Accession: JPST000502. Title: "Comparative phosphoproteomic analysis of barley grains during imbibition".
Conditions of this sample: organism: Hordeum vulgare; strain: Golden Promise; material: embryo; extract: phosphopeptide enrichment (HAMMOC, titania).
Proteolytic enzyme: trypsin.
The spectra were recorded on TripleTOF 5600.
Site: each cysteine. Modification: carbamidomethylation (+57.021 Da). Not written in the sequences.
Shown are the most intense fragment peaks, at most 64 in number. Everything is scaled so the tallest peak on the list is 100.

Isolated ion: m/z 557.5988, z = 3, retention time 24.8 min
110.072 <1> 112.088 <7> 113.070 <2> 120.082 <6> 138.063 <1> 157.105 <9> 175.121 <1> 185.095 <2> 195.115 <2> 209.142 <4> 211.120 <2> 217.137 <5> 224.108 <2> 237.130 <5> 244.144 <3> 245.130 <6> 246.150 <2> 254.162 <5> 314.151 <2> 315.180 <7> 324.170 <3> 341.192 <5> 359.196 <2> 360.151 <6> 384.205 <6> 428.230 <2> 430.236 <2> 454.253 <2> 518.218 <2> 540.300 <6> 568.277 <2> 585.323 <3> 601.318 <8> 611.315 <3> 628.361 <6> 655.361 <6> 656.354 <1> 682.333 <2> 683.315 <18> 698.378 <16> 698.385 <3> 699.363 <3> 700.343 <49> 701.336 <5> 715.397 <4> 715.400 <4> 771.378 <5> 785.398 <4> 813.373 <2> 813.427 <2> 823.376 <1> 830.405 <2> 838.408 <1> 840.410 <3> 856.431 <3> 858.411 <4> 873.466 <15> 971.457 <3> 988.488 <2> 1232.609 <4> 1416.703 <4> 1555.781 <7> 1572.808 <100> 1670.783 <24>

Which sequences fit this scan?
1) RPSPFDASPFRAS(ph)R | 0.98

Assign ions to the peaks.
175.121,y1
813.373,y6
971.457,y8
254.162,b2
341.192,b3
585.323,b5
700.343,b6
771.378,b7
858.411,b8
244.144,y2-H3PO4
315.180,y3-H3PO4
715.400,y6-H3PO4
873.466,y8-H3PO4
988.488,y9-H3PO4
1232.609,y11-H3PO4
1416.703,y13-H3PO4
237.130,b2-NH3
324.170,b3-NH3
568.277,b5-NH3
682.333,b6-H2O
683.315,b6-NH3
840.410,b8-H2O
1670.783,precursor
112.088,R-NH3 immonium
120.082,F immonium